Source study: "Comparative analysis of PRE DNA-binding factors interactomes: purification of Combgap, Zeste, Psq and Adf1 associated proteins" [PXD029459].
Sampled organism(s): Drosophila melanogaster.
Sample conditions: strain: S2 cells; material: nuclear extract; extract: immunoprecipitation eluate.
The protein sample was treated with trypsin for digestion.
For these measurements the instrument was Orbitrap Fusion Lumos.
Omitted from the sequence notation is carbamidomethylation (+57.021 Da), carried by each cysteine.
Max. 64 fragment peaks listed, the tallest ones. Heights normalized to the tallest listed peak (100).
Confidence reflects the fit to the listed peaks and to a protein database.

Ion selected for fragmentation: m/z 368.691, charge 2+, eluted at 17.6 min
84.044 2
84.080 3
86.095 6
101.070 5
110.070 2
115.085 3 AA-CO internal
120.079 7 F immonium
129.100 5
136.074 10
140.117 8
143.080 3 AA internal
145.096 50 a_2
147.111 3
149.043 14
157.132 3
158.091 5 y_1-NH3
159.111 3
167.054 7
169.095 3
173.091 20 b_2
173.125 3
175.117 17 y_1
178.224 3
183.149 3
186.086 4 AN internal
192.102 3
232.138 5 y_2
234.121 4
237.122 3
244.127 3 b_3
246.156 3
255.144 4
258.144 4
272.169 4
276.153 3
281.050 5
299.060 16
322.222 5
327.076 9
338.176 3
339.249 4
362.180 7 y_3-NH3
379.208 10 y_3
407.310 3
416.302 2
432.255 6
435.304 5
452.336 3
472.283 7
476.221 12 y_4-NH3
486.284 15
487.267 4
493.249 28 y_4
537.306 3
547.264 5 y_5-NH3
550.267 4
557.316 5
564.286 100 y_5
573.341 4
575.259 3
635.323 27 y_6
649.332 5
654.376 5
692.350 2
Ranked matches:
1. TAANFGR: near certain
Elemental formula: C31H49N11O10; Monoisotopic mass: 735.3664 Da; Share of listed intensity explained: 57%; Bonds covered: 6 of 6; Observed mass: 735.367 Da